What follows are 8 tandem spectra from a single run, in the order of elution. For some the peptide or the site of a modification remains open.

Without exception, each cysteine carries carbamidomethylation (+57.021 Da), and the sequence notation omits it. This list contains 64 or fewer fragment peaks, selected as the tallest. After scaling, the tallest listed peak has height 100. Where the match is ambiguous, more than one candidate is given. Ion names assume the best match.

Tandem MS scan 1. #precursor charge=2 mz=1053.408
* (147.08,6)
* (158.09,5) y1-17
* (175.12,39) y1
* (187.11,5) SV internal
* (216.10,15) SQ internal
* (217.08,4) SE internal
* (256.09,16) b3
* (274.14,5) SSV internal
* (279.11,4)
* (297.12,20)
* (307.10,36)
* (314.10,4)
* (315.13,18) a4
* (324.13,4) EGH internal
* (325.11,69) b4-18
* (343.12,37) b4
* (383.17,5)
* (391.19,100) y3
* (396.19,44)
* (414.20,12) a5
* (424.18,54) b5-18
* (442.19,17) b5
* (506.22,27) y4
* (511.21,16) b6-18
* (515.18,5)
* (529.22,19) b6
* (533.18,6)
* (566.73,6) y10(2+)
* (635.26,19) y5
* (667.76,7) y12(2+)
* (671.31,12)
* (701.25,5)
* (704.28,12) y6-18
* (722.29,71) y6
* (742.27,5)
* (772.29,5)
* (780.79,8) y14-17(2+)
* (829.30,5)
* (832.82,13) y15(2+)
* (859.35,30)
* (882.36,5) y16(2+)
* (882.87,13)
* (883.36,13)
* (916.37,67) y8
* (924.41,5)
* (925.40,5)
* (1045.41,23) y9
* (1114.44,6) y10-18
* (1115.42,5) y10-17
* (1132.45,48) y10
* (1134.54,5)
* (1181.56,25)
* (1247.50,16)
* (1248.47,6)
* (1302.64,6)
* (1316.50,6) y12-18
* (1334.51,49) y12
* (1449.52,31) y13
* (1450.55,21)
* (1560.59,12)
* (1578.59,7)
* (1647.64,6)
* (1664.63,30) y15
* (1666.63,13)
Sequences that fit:
- (-17.03)-QGSSVSQDSDSEGHSEDSER 0.99
PTMs: cyclisation to pyroglutamate on the N-terminus | Explained intensity: 72% | Precursor neutral mass: 2104.801 Da

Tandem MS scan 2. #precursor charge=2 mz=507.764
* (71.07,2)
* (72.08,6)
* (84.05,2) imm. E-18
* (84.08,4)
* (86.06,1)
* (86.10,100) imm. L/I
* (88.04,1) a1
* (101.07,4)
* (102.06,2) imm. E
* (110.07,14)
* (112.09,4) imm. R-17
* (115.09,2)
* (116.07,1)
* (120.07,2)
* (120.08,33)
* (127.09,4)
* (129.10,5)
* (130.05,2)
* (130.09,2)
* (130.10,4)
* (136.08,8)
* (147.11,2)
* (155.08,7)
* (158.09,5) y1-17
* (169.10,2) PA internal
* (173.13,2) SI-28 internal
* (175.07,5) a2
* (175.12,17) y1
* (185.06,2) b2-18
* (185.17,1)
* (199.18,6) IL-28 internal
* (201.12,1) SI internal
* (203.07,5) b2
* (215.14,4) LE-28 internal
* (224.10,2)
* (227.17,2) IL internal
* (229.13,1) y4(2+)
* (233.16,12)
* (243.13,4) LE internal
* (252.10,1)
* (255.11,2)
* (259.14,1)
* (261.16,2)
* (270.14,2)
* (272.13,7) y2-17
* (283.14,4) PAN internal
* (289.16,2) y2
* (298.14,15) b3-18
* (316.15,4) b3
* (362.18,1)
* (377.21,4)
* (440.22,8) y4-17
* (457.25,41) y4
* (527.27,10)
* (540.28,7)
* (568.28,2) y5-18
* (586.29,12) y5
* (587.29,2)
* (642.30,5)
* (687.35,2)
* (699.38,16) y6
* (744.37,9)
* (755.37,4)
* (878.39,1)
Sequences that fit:
- DSILEPANR 0.99
PTMs: none | Explained intensity: 62% | Precursor neutral mass: 1013.513 Da

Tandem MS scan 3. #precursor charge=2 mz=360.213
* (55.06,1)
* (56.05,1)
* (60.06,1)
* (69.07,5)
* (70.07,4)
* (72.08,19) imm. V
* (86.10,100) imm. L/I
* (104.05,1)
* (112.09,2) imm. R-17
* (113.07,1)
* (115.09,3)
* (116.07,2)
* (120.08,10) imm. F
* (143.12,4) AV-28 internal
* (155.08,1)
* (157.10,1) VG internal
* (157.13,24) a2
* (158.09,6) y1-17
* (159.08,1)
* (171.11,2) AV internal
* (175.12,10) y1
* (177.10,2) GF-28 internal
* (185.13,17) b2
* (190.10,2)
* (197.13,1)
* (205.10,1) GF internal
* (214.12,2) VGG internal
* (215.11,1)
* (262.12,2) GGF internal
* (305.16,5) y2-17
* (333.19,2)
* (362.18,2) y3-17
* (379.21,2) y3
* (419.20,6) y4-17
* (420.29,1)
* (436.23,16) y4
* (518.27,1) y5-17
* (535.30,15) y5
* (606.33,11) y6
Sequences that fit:
- IAVGGFR 0.99
PTMs: none | Explained intensity: 90% | Precursor neutral mass: 718.411 Da

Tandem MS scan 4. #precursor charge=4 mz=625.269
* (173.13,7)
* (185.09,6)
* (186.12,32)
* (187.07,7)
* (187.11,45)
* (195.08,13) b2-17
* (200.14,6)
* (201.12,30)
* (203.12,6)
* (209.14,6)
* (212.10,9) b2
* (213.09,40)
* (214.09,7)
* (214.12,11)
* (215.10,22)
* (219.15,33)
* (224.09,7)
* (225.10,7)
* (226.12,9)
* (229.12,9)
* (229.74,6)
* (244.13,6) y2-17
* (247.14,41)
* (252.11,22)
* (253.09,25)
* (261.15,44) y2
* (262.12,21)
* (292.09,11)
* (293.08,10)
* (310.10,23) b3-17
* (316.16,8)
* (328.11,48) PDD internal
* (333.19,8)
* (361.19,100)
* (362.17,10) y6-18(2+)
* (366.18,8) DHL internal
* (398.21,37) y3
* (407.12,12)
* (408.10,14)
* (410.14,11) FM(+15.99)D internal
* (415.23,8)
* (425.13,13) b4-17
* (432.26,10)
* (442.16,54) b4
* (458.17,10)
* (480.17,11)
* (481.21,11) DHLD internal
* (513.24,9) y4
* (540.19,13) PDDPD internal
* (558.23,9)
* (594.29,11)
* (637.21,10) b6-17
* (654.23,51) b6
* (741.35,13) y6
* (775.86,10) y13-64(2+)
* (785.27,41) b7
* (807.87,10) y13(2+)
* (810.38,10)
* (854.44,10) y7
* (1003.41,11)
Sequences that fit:
- NPDDPDMVDVFM(+15.99)DHLDIDHNK 0.98
PTMs: oxidation on M12 | Explained intensity: 41% | Precursor neutral mass: 2497.047 Da

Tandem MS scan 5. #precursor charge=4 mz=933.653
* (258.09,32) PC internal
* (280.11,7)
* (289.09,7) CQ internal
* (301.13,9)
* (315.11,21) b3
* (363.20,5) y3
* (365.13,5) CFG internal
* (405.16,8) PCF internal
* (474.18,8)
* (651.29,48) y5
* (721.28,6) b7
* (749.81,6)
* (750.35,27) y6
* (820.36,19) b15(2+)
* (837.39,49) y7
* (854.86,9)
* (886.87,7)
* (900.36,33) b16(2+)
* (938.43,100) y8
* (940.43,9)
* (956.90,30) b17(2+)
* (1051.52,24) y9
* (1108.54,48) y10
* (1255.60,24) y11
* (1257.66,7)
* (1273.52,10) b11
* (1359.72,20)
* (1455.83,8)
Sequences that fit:
- GPCPDGHFYLEHSAACLPCFCFGITSVCQSTR 0.90
PTMs: only the fixed ones | Explained intensity: 85% | Precursor neutral mass: 3730.583 Da

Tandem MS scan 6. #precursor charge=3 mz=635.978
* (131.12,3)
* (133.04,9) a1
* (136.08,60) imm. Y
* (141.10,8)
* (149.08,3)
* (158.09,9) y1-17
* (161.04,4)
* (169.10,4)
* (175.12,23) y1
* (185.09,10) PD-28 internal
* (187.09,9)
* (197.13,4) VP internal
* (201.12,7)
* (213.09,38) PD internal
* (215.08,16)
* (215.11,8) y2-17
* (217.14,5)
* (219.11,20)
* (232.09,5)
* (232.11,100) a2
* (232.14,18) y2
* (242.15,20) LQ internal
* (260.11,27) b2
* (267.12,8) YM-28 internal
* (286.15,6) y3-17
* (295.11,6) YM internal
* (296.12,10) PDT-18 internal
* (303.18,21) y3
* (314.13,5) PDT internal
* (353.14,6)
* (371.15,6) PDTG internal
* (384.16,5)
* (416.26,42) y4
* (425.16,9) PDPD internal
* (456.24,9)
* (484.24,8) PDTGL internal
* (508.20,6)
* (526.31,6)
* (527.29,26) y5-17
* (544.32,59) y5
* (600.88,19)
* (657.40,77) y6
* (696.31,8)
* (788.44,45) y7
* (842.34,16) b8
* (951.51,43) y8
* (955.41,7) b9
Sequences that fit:
- CVPDPDTGLYMLQLAGR 0.99
PTMs: only the fixed ones | Explained intensity: 83% | Precursor neutral mass: 1904.912 Da

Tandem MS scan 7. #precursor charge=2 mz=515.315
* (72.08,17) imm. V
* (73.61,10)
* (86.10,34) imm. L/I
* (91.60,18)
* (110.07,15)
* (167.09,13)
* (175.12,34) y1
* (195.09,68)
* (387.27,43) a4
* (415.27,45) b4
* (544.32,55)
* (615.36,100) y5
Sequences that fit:
- KKTGVMLPR 0.60
Precursor neutral mass: 1028.615 Da

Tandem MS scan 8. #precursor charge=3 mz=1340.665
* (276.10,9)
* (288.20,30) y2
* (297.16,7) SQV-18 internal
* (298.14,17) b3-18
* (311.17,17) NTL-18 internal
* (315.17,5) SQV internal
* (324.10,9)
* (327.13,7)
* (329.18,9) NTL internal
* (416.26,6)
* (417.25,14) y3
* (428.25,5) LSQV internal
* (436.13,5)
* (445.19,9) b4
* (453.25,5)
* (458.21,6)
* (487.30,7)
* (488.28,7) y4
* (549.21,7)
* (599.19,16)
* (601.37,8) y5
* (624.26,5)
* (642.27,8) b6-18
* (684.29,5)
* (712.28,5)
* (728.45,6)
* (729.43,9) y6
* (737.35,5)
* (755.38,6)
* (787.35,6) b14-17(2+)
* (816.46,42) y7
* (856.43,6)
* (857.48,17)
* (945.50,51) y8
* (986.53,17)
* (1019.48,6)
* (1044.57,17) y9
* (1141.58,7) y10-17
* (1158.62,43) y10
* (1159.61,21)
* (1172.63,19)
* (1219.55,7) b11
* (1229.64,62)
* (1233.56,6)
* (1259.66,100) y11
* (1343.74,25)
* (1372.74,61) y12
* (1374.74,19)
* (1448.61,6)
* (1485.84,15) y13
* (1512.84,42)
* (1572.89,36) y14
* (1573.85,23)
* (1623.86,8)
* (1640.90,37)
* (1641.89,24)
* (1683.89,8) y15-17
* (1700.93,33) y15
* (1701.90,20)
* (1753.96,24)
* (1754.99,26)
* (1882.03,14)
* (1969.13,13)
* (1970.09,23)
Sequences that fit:
- DSLENTLTESEAHYSSQLSQVQSLITNVESQLAEIR 0.90
PTMs: none | Explained intensity: 50% | Precursor neutral mass: 4018.973 Da

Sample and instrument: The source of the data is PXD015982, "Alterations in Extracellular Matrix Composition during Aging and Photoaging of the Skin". The sample was taken from Homo sapiens. The digest was prepared with trypsin. Run on LTQ Orbitrap Velos.